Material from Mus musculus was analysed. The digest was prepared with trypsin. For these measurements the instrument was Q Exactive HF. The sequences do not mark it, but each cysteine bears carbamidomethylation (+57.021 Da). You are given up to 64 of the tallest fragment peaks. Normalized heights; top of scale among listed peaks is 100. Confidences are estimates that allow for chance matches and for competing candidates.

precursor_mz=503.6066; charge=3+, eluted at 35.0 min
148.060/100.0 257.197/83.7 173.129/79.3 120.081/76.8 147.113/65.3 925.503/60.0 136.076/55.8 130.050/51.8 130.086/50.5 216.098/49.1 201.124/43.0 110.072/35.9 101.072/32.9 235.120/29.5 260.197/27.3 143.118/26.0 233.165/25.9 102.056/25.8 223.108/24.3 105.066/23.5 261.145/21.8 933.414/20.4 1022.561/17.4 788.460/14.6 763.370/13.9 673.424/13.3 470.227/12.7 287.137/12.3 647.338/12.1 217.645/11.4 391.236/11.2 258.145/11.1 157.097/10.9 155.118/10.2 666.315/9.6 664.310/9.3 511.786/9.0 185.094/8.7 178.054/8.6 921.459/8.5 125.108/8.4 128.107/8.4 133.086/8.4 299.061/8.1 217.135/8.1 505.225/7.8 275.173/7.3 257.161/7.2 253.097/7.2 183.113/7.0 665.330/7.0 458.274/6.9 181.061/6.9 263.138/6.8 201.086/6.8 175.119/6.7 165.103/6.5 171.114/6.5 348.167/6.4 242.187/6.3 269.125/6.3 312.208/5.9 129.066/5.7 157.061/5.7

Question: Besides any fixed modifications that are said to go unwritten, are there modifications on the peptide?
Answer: Negative.

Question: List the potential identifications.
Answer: {"LSQASPHDISNVLK": "confident, 99%"}

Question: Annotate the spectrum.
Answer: 147.113 y1 +K, 260.197 y2 +L, 673.424 y6, 788.460 y7 +D, 925.503 y8 +H, 1022.561 y9 +P, 511.786 y9++, 201.124 b2 +LS, 130.086 y1-NH3, 242.187 y2-H2O, 183.113 b2-H2O, 470.227 b5-NH3, 173.129 a2, 269.125 SQA-H2O internal, 287.137 SQA internal, 664.310 PHDISN internal, 101.072 imm(Q), 110.072 imm(H)